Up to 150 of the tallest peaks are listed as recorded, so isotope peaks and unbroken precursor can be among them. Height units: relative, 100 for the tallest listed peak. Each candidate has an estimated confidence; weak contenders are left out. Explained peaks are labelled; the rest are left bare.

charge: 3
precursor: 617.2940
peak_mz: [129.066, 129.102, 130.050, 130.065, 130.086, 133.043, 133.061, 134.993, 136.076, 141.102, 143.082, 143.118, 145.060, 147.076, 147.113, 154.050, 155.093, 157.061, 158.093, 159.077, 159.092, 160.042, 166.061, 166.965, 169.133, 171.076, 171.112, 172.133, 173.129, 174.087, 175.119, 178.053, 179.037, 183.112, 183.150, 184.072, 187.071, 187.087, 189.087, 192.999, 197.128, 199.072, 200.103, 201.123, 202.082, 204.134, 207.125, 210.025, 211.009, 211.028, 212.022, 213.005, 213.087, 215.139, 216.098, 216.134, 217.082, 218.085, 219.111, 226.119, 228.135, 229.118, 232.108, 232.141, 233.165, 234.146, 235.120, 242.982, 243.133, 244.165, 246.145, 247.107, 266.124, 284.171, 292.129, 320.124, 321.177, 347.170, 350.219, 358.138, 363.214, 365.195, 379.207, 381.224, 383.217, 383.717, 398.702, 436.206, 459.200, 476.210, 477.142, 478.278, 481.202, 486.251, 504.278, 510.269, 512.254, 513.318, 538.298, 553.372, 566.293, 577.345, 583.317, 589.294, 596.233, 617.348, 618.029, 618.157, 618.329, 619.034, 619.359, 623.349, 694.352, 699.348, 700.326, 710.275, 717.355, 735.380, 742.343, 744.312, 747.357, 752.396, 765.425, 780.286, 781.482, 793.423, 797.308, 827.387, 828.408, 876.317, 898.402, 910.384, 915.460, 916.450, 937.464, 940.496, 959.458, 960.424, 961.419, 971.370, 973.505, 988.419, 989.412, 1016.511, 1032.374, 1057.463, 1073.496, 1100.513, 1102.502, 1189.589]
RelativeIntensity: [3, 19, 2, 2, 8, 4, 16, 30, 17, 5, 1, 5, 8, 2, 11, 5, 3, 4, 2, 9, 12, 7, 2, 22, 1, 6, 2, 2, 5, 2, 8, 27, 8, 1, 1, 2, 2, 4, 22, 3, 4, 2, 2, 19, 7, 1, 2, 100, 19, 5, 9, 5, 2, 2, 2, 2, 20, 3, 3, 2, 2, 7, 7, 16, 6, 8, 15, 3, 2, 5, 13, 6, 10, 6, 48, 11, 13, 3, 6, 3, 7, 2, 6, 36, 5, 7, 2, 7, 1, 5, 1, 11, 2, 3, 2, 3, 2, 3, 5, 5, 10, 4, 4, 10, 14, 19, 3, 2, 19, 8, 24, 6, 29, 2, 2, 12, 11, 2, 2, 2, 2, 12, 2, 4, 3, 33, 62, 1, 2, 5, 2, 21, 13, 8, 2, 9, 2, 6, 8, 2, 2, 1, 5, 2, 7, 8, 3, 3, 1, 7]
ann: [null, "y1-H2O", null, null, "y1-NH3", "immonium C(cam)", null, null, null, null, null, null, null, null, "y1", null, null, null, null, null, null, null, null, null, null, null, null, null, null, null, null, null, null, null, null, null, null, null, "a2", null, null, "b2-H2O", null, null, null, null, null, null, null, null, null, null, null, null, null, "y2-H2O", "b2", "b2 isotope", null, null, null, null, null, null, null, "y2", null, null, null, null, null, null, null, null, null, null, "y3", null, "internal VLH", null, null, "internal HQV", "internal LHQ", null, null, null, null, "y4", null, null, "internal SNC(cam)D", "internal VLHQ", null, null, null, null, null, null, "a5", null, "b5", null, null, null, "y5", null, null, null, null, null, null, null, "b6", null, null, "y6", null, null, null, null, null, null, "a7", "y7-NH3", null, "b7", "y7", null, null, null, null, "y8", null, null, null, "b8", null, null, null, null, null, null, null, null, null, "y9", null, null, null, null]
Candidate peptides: {"SEVLHQVFISNC(cam)DSSK": "confident, 99%"}
Mods: carbamidomethylation on C12; Chemical formula: C78H124N22O28S; Precursor mass error: -4.0 ppm; Bonds covered: 12 of 15; Measured neutral mass: 1848.860 Da; Stretches of unproven order: S1-E2, V3-H5

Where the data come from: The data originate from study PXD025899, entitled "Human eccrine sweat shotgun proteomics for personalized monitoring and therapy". Source organism: Homo sapiens. Recorded for this sample: material: eccrine sweat; clinical group: healthy. Protease for the digest: trypsin. Acquisition was done on Q Exactive Plus. Where isotope peaks gave a fragment's charge, it was converted to its singly charged m/z.